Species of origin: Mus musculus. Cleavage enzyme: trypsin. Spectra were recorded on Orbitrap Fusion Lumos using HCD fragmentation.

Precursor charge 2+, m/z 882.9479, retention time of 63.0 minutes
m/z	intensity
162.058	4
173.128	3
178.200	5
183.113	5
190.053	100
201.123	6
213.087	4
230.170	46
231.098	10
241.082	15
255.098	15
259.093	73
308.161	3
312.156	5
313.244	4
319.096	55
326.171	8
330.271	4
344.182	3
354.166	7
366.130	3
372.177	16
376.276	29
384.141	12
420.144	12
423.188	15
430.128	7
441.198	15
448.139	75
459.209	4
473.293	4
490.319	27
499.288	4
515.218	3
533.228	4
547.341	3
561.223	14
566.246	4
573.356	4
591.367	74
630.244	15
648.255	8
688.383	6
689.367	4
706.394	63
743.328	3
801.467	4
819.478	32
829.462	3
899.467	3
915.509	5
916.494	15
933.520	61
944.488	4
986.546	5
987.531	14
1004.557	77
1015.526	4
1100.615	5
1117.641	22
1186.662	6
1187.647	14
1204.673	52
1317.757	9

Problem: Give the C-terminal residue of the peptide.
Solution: Lysine, symbol K.

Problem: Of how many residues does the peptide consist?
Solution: Length: 13 residues.

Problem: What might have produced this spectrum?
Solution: [+42.0106]-M[+15.9949]EEISLANLDTNK[+229.1629]
Estimated confidence: high

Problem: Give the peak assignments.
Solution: 190.053 = b1; 1004.557 = y7; 448.139 = b3; 591.367 = y3; 259.093 = internal-EE; 706.394 = y4; 933.520 = y6; 319.096 = b2; 1204.673 = y9; 230.170 = whole tag; 819.478 = y5; 376.276 = y1; 490.319 = y2; 1117.641 = y8; 372.177 = internal-EEI; 916.494 = y6-NH3; 255.098 = b2-CH4SO; 630.244 = b5-H2O; 241.082 = internal-EE-H2O; 987.531 = y7-NH3; 561.223 = b4; 1187.647 = y9-NH3; 384.141 = b3-CH4SO; 420.144 = a3; 231.098 = internal-EE-CO; 1317.757 = y10; 648.255 = b5; 354.166 = internal-EEI-H2O; 430.128 = b3-H2O; 201.123 = internal-IS; 1186.662 = y9-H2O; 688.383 = y4-H2O; 986.546 = y7-H2O; 915.509 = y6-H2O; 183.113 = internal-IS-H2O; 1100.615 = y8-NH3; 473.293 = y2-NH3; 689.367 = y4-NH3; 162.058 = a1; 801.467 = y5-H2O; 459.209 = internal-EEIS; 533.228 = a4; 573.356 = y3-H2O; 173.128 = internal-IS-CO; 743.328 = b6-H2O

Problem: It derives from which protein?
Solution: Ataxin-7-like protein 3B (Atxn7l3b, Q3UD01), residues 1 to 13.

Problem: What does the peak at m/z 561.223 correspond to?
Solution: The annotation at m/z 561.223 is b4, which stands for the first 4 residues (MEEI), charge 1+.

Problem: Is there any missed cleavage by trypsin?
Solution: The peptide contains none.

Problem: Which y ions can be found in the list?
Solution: y1, y2, y3, y4, y5, y6, y7, y8, y9 and y10.